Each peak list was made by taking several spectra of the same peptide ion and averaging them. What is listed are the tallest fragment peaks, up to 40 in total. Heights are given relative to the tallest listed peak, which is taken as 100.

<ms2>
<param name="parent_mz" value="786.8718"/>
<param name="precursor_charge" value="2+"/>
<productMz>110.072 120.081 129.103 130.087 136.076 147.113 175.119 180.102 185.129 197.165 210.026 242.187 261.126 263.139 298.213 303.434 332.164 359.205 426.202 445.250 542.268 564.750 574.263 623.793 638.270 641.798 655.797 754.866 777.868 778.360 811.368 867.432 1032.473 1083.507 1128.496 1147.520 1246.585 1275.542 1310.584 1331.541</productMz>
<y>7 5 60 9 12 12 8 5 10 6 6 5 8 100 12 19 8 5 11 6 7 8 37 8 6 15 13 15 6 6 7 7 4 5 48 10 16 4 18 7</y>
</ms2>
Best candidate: IAIM[Oxidation]PGYTYGEEGR, probable, 90%
PTMs: oxidation on M4; Cleavages seen: 6 of 13
Ions assigned: 175.119: y1, 811.368: y7, 1128.496: y10, 564.750: y10++, 1275.542: y11, 638.270: y11++, 185.129: b2, 298.213: b3, 445.250: b4, 1083.507: b10, 754.866: precursor-CH4SO++, 777.868: precursor-H2O++, 778.360: precursor-NH3++, 332.164: int(AIM[Oxidation]), 136.076: immonium Y

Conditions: The sample was obtained from Escherichia coli. The experiment used HCD for fragmentation.